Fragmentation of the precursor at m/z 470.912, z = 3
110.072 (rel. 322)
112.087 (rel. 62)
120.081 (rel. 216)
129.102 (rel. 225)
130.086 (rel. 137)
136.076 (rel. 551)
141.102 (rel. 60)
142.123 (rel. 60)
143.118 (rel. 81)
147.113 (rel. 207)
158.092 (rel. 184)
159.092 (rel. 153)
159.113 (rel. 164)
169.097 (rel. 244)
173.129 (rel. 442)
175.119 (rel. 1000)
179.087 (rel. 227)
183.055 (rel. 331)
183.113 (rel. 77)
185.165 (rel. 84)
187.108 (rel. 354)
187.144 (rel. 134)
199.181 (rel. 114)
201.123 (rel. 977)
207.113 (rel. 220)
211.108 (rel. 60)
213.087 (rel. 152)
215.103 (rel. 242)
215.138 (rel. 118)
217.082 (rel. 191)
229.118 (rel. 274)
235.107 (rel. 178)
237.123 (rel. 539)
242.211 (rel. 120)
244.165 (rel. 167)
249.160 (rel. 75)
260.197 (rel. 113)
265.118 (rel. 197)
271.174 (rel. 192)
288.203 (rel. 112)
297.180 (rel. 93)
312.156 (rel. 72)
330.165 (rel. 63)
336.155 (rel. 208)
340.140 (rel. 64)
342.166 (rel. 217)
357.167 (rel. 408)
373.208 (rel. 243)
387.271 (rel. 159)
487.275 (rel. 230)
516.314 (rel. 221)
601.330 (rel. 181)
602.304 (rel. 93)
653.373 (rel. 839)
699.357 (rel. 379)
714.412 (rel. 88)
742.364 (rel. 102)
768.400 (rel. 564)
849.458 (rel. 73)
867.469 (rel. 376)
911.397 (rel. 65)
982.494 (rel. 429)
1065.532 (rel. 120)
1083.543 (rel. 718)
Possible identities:
1. VDITDVDHEVLR [0.99]
Modifications: none
Molecular formula: C60H99N17O22
Monoisotopic mass: 1409.7151 Da
Share of listed intensity explained: 40%
Peak assignments: y1 (175.119); y5 (653.373); y9 (1083.543); y6 (768.400); y8 (982.494); y7 (867.469); a2 (187.108); Imm-H (110.072); b2 (215.103); y4 (516.314); y2-NH3 (271.174); y1-NH3 (158.092); y3 (387.271); y9-H2O (1065.532); y2 (288.203); y7-H2O (849.458); int(DIT-H2O) (312.156); int(DIT) (330.165); Imm-R-NH3 (112.087)

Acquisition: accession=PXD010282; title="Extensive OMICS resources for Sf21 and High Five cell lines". Species in the dataset: Spodoptera frugiperda and Trichoplusia ni. Experimental condition: strain: Sf21; material: cells; extract: tryptic peptides, high pH reversed-phase prefractionated; method: MaxQuant Andromeda peak list, HCD FTMS. Proteins were digested with trypsin. Note that fragments of known charge are reported as if singly charged.